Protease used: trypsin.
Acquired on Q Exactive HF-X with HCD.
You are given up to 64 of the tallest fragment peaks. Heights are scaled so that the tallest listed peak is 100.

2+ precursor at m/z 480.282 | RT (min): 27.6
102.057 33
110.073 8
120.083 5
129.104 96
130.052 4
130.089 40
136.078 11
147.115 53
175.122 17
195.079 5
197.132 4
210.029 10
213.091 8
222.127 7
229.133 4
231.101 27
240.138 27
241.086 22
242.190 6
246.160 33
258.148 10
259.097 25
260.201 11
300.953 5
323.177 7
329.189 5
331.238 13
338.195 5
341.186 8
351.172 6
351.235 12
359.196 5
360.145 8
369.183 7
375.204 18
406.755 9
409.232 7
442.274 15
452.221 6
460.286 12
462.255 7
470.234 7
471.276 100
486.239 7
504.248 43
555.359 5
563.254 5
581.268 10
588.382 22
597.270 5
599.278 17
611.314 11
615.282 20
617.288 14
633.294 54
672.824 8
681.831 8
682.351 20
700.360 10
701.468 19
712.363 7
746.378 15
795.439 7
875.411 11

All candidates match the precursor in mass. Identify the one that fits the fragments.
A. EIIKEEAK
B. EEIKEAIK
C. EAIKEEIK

Answer: B

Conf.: almost certain
Fragment annotation: 471.276 = precursor-H2O++, 129.104 = y1-H2O+, 147.115 = y1+, 130.089 = y1-NH3+, 102.057 = a1+, 240.138 = KE-H2O internal, 231.101 = a2+, 259.097 = b2+, 588.382 = y5+, 241.086 = b2-H2O+, 682.351 = b6-H2O+, 701.468 = y6+, 442.274 = y4-H2O+, 331.238 = y3+, 460.286 = y4+, 351.235 = y6++, 611.314 = b5-H2O+, 260.201 = y2+, 258.148 = KE internal, 700.360 = b6+, 406.755 = y7-H2O++, 222.127 = y4-NH3++, 795.439 = b7-H2O+, 242.190 = y2-H2O+, 329.189 = KEA internal